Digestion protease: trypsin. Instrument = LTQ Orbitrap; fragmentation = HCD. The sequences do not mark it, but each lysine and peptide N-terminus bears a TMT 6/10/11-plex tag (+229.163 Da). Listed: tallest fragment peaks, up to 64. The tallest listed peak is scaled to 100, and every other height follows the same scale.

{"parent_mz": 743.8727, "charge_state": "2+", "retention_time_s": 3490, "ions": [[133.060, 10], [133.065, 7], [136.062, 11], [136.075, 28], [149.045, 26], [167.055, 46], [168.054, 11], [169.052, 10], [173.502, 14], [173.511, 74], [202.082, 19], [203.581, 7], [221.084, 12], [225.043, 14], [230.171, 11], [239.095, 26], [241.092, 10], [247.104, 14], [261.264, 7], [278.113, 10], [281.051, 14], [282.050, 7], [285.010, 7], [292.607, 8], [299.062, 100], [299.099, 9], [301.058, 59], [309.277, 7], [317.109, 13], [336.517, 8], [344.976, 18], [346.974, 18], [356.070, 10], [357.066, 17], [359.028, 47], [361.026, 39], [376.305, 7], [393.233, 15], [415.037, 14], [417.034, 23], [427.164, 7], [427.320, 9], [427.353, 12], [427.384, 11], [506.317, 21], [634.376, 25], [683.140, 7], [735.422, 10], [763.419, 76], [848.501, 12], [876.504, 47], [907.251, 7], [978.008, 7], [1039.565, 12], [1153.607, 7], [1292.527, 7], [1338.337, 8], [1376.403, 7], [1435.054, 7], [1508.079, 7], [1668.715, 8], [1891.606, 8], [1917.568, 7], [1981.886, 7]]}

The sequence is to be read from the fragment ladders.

The precursor is at m/z 743.8727, its charge is 2+, and its neutral mass is 1485.731 Da.

b series, read from the N-terminus, starting from a proton (1.007):
b1 393.233: +392.226 = Y with the terminal +229.16
b2 506.317: +113.084 = L/I
b3 634.376: +128.059 = Q
b4 763.419: +129.043 = E
b5 876.504: +113.085 = L/I
b6 1039.565: +163.061 = Y
b7 1153.607: +114.042 = N
Step from the final b ion to the whole peptide (MH+ - H2O): 315.12 = a mass that would fit E + W

These steps get as far as YLQELYN[315.12 Da], leaving the gaps open. Leu and Ile weigh the same, so both are written L.

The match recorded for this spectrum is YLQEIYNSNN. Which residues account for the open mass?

SNN accounts for the 315.12 gap (calc. 315.118).
Its calculated mass is 1485.730 Da, and the precursor gives 1485.731.

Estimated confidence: 0.99
Peaks accounted for:
b4 763.419
b5 876.504
imm(Y) 136.075
b3 634.376
b2 506.317
b1 393.233
y2 247.104
y3-NH3 317.109
b6 1039.565
a5 848.501
cleaved tag 230.171
y1 133.060
a4 735.422
b7 1153.607